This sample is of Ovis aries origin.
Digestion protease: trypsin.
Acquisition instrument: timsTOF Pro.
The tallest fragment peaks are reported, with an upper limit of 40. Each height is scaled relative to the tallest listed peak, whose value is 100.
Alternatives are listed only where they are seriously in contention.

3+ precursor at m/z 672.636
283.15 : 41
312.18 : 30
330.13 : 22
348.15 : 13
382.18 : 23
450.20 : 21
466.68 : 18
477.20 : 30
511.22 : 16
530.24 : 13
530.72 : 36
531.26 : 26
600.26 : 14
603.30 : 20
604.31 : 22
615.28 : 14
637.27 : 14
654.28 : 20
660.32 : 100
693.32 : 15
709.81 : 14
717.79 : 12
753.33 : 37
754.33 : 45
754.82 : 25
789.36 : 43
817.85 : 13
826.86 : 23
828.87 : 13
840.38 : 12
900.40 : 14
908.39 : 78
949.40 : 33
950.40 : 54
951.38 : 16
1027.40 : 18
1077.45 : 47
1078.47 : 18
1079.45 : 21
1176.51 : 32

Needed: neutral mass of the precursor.
The neutral mass is 2014.886 Da, from (m/z − 1.00728) × 3.

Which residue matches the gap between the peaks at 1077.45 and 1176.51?
Difference 99.06, in line with valine (V) (residue mass 99.07).

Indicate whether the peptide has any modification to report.
Yes, namely carbamidomethylation on C10.

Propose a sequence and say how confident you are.
TVYFAEEVQC[Carbamidomethyl]EGGSFHR - very high

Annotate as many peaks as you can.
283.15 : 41 unassigned
312.18 : 30 y2
330.13 : 22 int AEE
348.15 : 13 int FAE
382.18 : 23 int YFA
450.20 : 21 unassigned
466.68 : 18 y8-17^2
477.20 : 30 int FAEE
511.22 : 16 int YFAE
530.24 : 13 unassigned
530.72 : 36 y9-17^2
531.26 : 26 unassigned
600.26 : 14 unassigned
603.30 : 20 y5
604.31 : 22 unassigned
615.28 : 14 unassigned
637.27 : 14 unassigned
654.28 : 20 unassigned
660.32 : 100 y6
693.32 : 15 b6-18
709.81 : 14 unassigned
717.79 : 12 y12^2
753.33 : 37 y13^2
754.33 : 45 unassigned
754.82 : 25 unassigned
789.36 : 43 y7
817.85 : 13 y14-18^2
826.86 : 23 y14^2
828.87 : 13 unassigned
840.38 : 12 b7
900.40 : 14 unassigned
908.39 : 78 y15^2
949.40 : 33 y8
950.40 : 54 unassigned
951.38 : 16 unassigned
1027.40 : 18 unassigned
1077.45 : 47 y9
1078.47 : 18 unassigned
1079.45 : 21 unassigned
1176.51 : 32 y10

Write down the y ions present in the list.
y2, y5, y6, y7, y8, y9, y10, y12, y13, y14 and y15.

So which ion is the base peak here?
The peak at m/z 660.32 is the ion y6, which here means the last 6 residues (GGSFHR), charge 1+.

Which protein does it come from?
Cysteine and glycine rich protein 1 (CSRP1, A0AC11CEU7), residues 16 to 32; the same sequence is also encoded elsewhere (other genes: 1).